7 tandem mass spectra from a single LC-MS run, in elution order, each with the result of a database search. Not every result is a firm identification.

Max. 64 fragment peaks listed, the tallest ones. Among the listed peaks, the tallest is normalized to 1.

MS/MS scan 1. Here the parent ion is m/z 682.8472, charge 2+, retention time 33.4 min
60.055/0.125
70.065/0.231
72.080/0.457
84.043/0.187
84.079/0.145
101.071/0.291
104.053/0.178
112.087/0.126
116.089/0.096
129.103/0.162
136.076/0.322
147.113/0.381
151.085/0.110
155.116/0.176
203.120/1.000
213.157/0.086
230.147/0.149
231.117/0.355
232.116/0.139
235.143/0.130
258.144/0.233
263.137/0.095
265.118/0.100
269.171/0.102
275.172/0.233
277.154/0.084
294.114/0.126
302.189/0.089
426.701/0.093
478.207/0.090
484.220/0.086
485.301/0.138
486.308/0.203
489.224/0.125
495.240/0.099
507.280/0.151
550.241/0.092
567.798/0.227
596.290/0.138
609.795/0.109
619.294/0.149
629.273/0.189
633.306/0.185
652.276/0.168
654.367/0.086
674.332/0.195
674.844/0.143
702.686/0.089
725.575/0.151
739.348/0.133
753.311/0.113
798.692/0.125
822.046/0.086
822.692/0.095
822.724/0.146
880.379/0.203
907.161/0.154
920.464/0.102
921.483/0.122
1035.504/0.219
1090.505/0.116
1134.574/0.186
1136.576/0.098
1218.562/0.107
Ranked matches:
* VMVDANEVPIQK with a sodium ion in place of a proton (+21.982 Da); the site is not settled, 0.90
Assigned peaks: 70.065 -> immonium P, 72.080 -> immonium V, 84.043 -> immonium Q-NH3, 101.071 -> immonium Q, 104.053 -> immonium M, 129.103 -> y1-H2O, 147.113 -> y1, 203.120 -> a2, 231.117 -> b2, 258.144 -> y2-NH3, 275.172 -> y2, 302.189 -> a3, 485.301 -> y4, 567.798 -> y10(2+), 633.306 -> y11(2+), 674.332 -> p-NH3(2+), 880.379 -> b8, 920.464 -> y8, 1035.504 -> y9, 1090.505 -> b10, 1134.574 -> y10, 1218.562 -> b11

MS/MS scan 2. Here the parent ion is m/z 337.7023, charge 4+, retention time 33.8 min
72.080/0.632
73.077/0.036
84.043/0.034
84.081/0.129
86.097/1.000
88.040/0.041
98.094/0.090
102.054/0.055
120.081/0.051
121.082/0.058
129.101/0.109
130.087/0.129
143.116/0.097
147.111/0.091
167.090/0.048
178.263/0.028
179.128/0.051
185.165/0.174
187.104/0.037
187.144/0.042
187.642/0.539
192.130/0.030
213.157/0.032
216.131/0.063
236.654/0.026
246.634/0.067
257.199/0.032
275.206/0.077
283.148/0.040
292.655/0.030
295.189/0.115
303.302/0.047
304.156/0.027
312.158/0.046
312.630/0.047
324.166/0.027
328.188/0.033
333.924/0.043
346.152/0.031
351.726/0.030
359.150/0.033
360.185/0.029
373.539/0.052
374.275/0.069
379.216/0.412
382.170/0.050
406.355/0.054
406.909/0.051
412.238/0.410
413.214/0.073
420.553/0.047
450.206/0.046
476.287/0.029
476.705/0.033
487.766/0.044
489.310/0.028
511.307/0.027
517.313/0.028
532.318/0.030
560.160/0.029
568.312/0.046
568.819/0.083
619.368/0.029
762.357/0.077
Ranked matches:
* LVDK[Methyl]FLEDVKK, 0.60
* LVDKFLE[Methyl]DVKK, 0.20
* something else, 0.20
Positional isomers that this scan does not fully resolve.
Assigned peaks (first sequence): 72.080 -> immonium V, 84.043 -> immonium E-H2O, 84.081 -> immonium K-NH3, 86.097 -> immonium L/I, 88.040 -> immonium D, 102.054 -> immonium E, 120.081 -> immonium F, 129.101 -> y1-H2O, 130.087 -> y1-NH3, 147.111 -> y1, 179.128 -> y3-NH3(2+), 185.165 -> a2, 187.642 -> y3(2+), 213.157 -> b2, 275.206 -> y2, 328.188 -> b3, 374.275 -> y3, 379.216 -> y9(3+), 412.238 -> y10(3+), 487.766 -> b8(2+), 489.310 -> y4, 568.312 -> y9(2+)

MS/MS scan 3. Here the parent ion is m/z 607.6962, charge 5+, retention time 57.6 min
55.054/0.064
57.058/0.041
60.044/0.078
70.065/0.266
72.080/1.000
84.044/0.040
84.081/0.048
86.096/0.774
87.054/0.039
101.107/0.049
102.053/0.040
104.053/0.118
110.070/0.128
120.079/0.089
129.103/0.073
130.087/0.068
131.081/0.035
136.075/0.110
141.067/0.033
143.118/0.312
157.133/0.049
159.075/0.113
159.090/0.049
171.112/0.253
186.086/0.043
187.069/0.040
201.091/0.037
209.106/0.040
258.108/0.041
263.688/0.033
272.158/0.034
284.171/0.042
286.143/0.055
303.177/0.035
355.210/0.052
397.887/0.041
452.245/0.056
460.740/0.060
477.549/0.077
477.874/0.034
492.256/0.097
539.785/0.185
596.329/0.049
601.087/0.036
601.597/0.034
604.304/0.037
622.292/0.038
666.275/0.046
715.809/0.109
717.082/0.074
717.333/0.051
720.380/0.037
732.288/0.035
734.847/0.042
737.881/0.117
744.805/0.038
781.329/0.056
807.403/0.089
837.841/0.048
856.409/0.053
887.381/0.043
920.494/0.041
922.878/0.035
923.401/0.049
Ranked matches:
* VADALTNAVAHVDDMPNALSALSDLHAHK and a potassium ion in place of a proton (+37.956 Da), position not fixed by the fragments, 0.40
* something else, 0.60
Assigned peaks: 60.044 -> immonium S, 70.065 -> immonium P, 72.080 -> immonium V, 84.081 -> immonium K-NH3, 86.096 -> immonium L/I, 87.054 -> immonium N, 101.107 -> immonium K, 104.053 -> immonium M, 110.070 -> immonium H, 129.103 -> y1-H2O, 130.087 -> y1-NH3, 131.081 -> int. SA-CO, 141.067 -> int. SA-H2O, 143.118 -> a2, 159.075 -> int. SA, 171.112 -> b2, 186.086 -> int. NA, 258.108 -> int. ADA, 272.158 -> int. ALS, 284.171 -> y2, 286.143 -> b3, 303.177 -> y5(2+), 355.210 -> y3, 397.887 -> y11(3+), 452.245 -> b5-H2O, 539.785 -> y10(2+), 596.329 -> y11(2+), 715.809 -> b14(2+), 720.380 -> y6, 781.329 -> b15(2+), 807.403 -> y7, 920.494 -> y8

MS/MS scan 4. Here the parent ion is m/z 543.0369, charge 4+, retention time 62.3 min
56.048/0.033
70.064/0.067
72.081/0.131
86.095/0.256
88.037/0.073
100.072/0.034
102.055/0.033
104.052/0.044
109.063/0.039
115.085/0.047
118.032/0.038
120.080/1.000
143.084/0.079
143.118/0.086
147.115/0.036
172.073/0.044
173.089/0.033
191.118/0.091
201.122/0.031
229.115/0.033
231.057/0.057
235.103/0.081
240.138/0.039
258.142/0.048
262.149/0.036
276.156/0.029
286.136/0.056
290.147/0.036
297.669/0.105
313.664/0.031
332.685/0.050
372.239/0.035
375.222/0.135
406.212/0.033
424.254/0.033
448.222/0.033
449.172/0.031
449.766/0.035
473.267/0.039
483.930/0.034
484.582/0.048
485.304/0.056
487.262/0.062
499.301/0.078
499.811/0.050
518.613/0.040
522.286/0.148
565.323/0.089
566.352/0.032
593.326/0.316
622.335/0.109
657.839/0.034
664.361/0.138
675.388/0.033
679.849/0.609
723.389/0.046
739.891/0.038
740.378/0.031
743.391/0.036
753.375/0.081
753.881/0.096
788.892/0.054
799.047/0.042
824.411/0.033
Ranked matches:
* ATK[Methyl]EQLK[Methyl]AVMDDFAAFVEK, 0.55
* ATK[Methyl]E[Methyl]QLKAVMDDFAAFVEK, 0.15
* ATKE[Methyl]QLK[Methyl]AVMDDFAAFVEK, 0.10
* something else, 0.20
Positional isomers that this scan does not fully resolve.
Assigned peaks (first sequence): 72.081 -> immonium V, 86.095 -> immonium L/I, 88.037 -> immonium D, 102.055 -> immonium E, 104.052 -> immonium M, 120.080 -> immonium F, 147.115 -> y1, 173.089 -> b2, 201.122 -> int. VE-CO, 229.115 -> int. VE, 258.142 -> y2-H2O, 276.156 -> y2, 290.147 -> int. FAA, 332.685 -> y6(2+), 375.222 -> y3, 406.212 -> y7(2+), 449.766 -> b8(2+), 499.301 -> b9(2+), 522.286 -> y4, 593.326 -> y5, 622.335 -> b11(2+), 664.361 -> y6, 679.849 -> b12(2+), 753.375 -> b13(2+), 753.881 -> b13(2+) iso1, 788.892 -> b14(2+), 824.411 -> b15(2+)

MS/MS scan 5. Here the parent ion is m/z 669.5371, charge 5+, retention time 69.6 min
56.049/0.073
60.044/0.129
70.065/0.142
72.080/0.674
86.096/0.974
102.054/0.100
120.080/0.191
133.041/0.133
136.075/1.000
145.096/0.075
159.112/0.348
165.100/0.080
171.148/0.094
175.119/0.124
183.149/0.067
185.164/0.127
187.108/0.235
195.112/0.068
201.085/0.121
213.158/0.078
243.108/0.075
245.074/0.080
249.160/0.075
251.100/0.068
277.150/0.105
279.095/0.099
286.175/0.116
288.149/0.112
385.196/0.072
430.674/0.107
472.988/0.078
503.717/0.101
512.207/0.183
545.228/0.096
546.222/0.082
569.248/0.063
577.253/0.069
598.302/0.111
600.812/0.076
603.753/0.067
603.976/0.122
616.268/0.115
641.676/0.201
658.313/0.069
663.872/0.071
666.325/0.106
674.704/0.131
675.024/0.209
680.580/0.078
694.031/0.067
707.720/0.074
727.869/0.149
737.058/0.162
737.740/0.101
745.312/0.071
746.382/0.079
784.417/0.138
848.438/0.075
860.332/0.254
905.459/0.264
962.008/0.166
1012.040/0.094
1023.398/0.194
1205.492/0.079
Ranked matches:
* RMPC[Carbamidomethyl]AEDYLSVVLNQLC[Carbamidomethyl]VLHEK[Methyl]TPVSDR, 0.60
* RMPC[Carbamidomethyl]AEDYLSVVLNQLC[Carbamidomethyl]VLHE[Methyl]KTPVSDR, 0.15
* RMPC[Carbamidomethyl]AEDYLSVVLNQLC[Carbamidomethyl]VLHEKTPVSD[Methyl]R, 0.10
Positional isomers that this scan does not fully resolve.
Assigned peaks (first sequence): 60.044 -> immonium S, 70.065 -> immonium P, 72.080 -> immonium V, 86.096 -> immonium L/I, 102.054 -> immonium E, 133.041 -> immonium C(cam), 136.075 -> immonium Y, 159.112 -> int. SV-CO, 175.119 -> y1, 185.164 -> int. VL-CO, 187.108 -> int. SV, 201.085 -> int. AE, 213.158 -> int. VL, 243.108 -> int. NQ, 245.074 -> int. ED, 251.100 -> int. DY-CO, 279.095 -> int. DY, 286.175 -> int. SVV, 288.149 -> b2, 385.196 -> b3, 430.674 -> b7(2+), 512.207 -> b8(2+), 545.228 -> b4, 603.753 -> b10-NH3(2+), 603.976 -> y15(3+), 616.268 -> b5, 641.676 -> y16(3+), 674.704 -> y17(3+), 707.720 -> y18(3+), 727.869 -> y12(2+), 745.312 -> b6, 784.417 -> y13(2+), 848.438 -> y14(2+), 860.332 -> b7, 905.459 -> y15(2+), 962.008 -> y16(2+), 1023.398 -> b8, 1205.492 -> b10-H2O

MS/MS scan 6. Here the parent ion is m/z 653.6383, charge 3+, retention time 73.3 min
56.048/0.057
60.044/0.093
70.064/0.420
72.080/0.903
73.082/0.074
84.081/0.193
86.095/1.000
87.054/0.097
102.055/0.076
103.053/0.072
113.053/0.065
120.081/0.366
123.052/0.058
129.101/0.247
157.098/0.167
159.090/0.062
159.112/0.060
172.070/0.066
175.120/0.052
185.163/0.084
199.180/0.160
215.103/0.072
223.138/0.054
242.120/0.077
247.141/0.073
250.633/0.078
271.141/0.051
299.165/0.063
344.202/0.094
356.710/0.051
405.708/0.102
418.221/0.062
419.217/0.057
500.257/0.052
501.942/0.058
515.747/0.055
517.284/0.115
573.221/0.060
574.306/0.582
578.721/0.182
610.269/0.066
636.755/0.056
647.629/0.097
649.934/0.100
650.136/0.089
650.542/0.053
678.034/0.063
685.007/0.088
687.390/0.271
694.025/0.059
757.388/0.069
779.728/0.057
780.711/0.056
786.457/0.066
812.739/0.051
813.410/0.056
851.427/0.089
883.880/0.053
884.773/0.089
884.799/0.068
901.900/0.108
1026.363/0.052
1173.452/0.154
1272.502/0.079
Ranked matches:
* GVNEC[Carbamidomethyl]DIESFVLGVWGR + a sodium ion in place of a proton (+21.982 Da) (site open), 0.90
Assigned peaks: 60.044 -> immonium S, 72.080 -> immonium V, 86.095 -> immonium L/I, 87.054 -> immonium N, 102.055 -> immonium E, 120.081 -> immonium F, 129.101 -> a2, 157.098 -> b2, 159.090 -> immonium W, 175.120 -> y1, 247.141 -> int. FV, 250.633 -> y4-NH3(2+), 271.141 -> b3, 344.202 -> y6(2+), 418.221 -> y3, 500.257 -> y4-NH3, 517.284 -> y4, 574.306 -> y5, 647.629 -> p-H2O(3+), 687.390 -> y6, 786.457 -> y7, 901.900 -> y15(2+), 1026.363 -> b9, 1173.452 -> b10, 1272.502 -> b11

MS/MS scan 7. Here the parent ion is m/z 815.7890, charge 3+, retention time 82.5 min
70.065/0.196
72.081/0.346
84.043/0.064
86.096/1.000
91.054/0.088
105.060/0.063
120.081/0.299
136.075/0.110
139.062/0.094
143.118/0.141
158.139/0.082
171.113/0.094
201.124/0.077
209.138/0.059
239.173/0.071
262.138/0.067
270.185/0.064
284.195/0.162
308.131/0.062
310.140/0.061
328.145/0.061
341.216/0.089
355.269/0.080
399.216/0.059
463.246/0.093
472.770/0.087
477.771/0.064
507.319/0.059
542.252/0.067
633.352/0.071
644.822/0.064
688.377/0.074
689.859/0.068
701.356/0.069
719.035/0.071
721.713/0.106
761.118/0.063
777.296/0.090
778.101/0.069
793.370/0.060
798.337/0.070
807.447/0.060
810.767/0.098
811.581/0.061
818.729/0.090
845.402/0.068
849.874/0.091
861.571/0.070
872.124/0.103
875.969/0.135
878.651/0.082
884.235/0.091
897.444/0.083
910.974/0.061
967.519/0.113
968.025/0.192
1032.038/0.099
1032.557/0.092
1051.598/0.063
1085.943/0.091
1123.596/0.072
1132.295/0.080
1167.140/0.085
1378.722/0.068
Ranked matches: unknown

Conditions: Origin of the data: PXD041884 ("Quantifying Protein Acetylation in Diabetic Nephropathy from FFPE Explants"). The specimen is from Homo sapiens. The study tests whether lysine acetylation and protein abundance differ in formalin-fixed paraffin-embedded kidney explant tissue from patients with diabetic kidney disease (n=5) compared with non-diabetic donors (n=7). Total proteome and acetyl-lysine immunoprecipitated peptides were profiled. The deposited runs are group-pooled samples acquired in MS/MS mode to build the peptide identification library. Experimental condition: material: kidney explant tissue (formalin-fixed paraffin-embedded); clinical group: non-diabetic control. Proteolytic enzyme: trypsin. The instrument was 6550 iFunnel Q-TOF LC/MS, and the fragmentation method was CID.